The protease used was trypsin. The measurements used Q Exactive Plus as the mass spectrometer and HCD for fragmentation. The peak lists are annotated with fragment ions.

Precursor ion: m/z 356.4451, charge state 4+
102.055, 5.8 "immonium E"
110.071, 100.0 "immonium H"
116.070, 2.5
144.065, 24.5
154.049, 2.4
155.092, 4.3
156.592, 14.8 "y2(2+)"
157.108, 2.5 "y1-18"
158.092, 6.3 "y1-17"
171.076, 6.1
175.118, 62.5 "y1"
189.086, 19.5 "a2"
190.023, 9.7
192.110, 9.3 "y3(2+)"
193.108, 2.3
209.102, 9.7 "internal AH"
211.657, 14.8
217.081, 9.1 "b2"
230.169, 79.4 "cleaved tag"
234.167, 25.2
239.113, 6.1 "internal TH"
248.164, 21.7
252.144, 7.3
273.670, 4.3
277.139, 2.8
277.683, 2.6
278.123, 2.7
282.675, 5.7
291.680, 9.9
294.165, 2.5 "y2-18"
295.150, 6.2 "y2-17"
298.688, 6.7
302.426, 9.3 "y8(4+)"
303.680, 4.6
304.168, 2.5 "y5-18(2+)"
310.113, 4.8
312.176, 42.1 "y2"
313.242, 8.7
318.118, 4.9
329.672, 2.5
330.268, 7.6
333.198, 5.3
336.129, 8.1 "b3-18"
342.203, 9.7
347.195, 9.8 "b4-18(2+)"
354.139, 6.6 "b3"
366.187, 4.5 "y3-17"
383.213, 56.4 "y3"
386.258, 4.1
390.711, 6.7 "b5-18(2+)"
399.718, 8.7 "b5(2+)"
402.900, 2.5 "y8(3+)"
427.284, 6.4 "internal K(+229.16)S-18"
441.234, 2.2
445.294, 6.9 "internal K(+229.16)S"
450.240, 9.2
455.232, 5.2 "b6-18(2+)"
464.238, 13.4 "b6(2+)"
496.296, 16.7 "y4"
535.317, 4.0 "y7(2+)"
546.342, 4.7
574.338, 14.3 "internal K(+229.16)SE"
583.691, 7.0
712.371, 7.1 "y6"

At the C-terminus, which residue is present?
R, arginine.

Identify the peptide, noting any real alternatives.
DTHK(+229.16)SEIAHR
Certainty: 0.99